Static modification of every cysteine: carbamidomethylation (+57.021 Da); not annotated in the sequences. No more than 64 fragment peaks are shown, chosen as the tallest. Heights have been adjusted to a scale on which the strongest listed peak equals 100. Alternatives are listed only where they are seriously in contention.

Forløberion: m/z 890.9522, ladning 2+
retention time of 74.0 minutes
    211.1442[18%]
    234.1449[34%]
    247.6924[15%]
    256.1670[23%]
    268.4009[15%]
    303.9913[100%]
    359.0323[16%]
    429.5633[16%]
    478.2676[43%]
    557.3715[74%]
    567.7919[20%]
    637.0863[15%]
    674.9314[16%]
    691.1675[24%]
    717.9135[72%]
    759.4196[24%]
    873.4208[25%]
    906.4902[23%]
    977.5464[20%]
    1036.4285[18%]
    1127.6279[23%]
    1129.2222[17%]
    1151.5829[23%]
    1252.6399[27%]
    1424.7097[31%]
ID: AALTGDTSSAFSDPLISK
Confidence: very strong, 99%
Mods: none; Precursor mass error: +0.4 ppm; Cleavages seen: 9 of 17; Protein's organism: Danio rerio; Precursor neutral mass: 1779.890 Da; Order not shown by the fragments: A1-L3, G5-D6, S12-D13, P14-I16, S17-K18
Matched peaks:
    211.1442[18%] int PL
    234.1449[34%] y(2)
    247.6924[15%] none
    256.1670[23%] b(3)
    268.4009[15%] none
    303.9913[100%] none
    359.0323[16%] none
    429.5633[16%] none
    478.2676[43%] none
    557.3715[74%] y(5)
    567.7919[20%] y(11)-NH3 2+
    637.0863[15%] none
    674.9314[16%] none
    691.1675[24%] none
    717.9135[72%] none
    759.4196[24%] y(7)
    873.4208[25%] none
    906.4902[23%] y(8)
    977.5464[20%] y(9)
    1036.4285[18%] none
    1127.6279[23%] none
    1129.2222[17%] none
    1151.5829[23%] y(11)
    1252.6399[27%] y(12)
    1424.7097[31%] y(14)

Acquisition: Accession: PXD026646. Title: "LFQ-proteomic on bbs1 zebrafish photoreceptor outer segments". Organism(s): Danio rerio. The proteins underwent trypsin digestion. Instrument used: Q Exactive HF. Fragmentation used: HCD.